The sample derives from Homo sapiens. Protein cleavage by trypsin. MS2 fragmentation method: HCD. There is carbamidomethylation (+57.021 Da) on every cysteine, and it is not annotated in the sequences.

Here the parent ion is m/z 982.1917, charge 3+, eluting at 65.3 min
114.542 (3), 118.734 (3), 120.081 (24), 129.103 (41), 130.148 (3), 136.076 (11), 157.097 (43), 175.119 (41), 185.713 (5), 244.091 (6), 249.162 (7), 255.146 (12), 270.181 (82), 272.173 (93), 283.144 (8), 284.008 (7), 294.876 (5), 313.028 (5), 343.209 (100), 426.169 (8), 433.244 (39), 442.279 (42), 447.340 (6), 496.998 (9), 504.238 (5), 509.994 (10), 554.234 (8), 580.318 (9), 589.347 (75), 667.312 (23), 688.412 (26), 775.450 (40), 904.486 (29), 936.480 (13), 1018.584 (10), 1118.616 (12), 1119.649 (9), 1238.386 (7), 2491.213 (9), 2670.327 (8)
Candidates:
1. [+43.0058]-IIYFDQILVNVGNFFTLESVFVAPR - 0.99
Modified residues: carbamylation on the N-terminus
Molecular formula: C141H210N32O37
Calculated mass: 2943.5535 Da
Precursor error: -0.1 ppm
Backbone bonds with an ion: 14 of 24
Protein match: Cerebellin-4 (CBLN4, Q9NTU7)
Protein positions: 92-116
Protein's organism: Homo sapiens
Observed mass: 2943.553 Da
Fragment annotation:
| m/z | ion |
|---|---|
| 120.081 | Imm-F |
| 129.103 | a1 |
| 136.076 | Imm-Y |
| 157.097 | b1 |
| 175.119 | y1 |
| 244.091 | int DQ |
| 255.146 | y2-NH3 |
| 270.181 | b2 |
| 272.173 | y2 |
| 343.209 | y3 |
| 426.169 | int YFD |
| 433.244 | b3 |
| 442.279 | y4 |
| 580.318 | b4 |
| 589.347 | y5 |
| 688.412 | y6 |
| 775.450 | y7 |
| 904.486 | y8 |
| 936.480 | b7 |
| 1118.616 | y10 |